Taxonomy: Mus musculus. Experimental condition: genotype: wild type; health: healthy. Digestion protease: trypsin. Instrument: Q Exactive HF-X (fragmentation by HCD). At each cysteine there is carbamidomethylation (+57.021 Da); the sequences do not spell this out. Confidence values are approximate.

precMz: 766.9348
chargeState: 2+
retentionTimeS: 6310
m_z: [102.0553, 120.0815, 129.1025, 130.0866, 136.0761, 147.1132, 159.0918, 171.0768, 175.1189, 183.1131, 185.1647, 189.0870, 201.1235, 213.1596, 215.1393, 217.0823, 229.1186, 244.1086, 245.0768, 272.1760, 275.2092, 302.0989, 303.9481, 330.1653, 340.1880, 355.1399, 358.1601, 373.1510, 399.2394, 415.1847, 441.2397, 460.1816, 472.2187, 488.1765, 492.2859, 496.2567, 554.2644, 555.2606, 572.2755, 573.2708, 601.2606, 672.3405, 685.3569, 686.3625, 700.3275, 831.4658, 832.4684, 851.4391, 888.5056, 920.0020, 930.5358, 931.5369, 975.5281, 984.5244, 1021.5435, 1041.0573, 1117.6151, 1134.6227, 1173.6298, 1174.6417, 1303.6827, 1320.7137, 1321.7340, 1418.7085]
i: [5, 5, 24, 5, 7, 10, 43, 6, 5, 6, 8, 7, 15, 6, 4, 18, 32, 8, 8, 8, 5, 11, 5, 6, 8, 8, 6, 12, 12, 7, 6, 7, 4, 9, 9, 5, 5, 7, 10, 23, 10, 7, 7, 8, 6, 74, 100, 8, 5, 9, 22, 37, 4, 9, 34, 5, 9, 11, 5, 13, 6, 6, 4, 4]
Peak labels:
mz,ion
136.0761,imm(Y)
159.0918,imm(W)
175.1189,y1+
185.1647,a2+
213.1596,b2+
399.2394,b3+
496.2567,y4+
851.4391,y7+
1021.5435,y9+
1134.6227,y10+
1303.6827,y11-NH3+
1320.7137,y11+
Candidate sequences:
1) LVWLGLNQLYSAR: fair
2) IVWLGLNQLYSAR: speculative
These differ only by I and L, which have the same mass.
Probably mixed in: LDEGWVPLETMIK, 2+, precursor 765.90. Ions: y1+ 147.1132, b2+ 229.1186, b3+ 358.1601, b4+ 415.1847, y4+ 492.2859, b5+ 601.2606, b6+ 700.3275, y7+ 831.4658, y8+ 930.5358, y10+ 1173.6298